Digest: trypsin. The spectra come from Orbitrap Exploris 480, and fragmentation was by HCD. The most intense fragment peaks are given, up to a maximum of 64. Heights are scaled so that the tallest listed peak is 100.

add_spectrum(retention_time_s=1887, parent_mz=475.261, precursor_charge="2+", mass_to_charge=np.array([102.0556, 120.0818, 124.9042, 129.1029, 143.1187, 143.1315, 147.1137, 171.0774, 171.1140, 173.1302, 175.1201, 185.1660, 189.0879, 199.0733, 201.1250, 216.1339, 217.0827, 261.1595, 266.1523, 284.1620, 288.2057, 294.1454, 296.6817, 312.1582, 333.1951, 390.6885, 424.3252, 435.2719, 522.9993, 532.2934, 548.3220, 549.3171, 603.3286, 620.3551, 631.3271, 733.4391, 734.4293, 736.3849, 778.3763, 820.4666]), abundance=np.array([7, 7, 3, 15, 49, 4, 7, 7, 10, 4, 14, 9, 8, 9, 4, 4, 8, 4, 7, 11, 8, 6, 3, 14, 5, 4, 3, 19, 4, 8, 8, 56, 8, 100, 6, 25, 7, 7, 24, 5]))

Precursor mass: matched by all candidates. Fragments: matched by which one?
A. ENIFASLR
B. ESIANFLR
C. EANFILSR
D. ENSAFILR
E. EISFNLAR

Chosen: B (ESIANFLR). b and y ions matched to peaks: 3 for A, 8 for B, 2 for C, 3 for D and 3 for E.

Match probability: 0.99
Peak labels: 175.1201 = y1 +R; 288.2057 = y2 +L; 435.2719 = y3 +F; 549.3171 = y4 +N; 620.3551 = y5 +A; 733.4391 = y6 +I; 820.4666 = y7 +S; 217.0827 = b2 +ES; 532.2934 = y4-NH3; 603.3286 = y5-NH3; 199.0733 = b2-H2O; 312.1582 = b3-H2O; 102.0556 = a1; 189.0879 = a2; 173.1302 = internal SI-CO; 201.1250 = internal SI; 261.1595 = internal FL; 120.0818 = imm F